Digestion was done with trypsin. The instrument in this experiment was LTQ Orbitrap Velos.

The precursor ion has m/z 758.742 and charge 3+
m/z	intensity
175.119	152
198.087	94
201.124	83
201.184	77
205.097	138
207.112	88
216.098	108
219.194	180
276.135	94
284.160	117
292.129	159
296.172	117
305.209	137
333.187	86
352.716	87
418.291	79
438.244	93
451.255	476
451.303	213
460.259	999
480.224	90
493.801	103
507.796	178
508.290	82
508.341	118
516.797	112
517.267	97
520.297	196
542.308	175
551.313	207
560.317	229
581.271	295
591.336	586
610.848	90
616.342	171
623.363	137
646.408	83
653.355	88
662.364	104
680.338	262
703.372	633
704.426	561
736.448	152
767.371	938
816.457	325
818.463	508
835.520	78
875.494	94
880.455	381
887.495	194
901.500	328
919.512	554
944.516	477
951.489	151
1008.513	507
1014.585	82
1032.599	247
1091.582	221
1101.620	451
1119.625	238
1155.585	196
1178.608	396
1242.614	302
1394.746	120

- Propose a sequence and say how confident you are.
  [iTRAQ8plex]-SQALNTLSFGAISVTM[Oxidation]SAR
P(correct): 99%

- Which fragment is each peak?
  y1 +R	175.119
y3 +SA	333.187
y4 +M[Oxidation]	480.224
y5 +T	581.271
y6 +V	680.338
y7 +S	767.371
y8 +I	880.455
y9 +A	951.489
y10 +G	1008.513
y11 +F	1155.585
y12 +S	1242.614
b2 +[iTRAQ8plex]-SQ	520.297
b3 +A	591.336
b4 +L	704.426
b5 +N	818.463
b6 +T	919.512
b7 +L	1032.599
b8 +S	1119.625
b11 +FGA	1394.746
y6-CH4SO	616.342
y7-CH4SO	703.372
y8-CH4SO	816.457
y9-CH4SO	887.495
y10-CH4SO	944.516
y11-CH4SO	1091.582
y12-CH4SO	1178.608
b6-H2O	901.500
b7-H2O	1014.585
b8-H2O	1101.620
int NT-H2O	198.087
int LS	201.124
int FG	205.097
int NT	216.098
int FGA	276.135
int SFG	292.129

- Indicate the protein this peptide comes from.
  Cation-transporting P-type ATPase N-terminal domain-containing protein (PHATRDRAFT_23629, B7GCD8), residues 845 to 863.

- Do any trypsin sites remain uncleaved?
  Missed cleavages: none.

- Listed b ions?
  b2, b3, b4, b5, b6, b7, b8 and b11.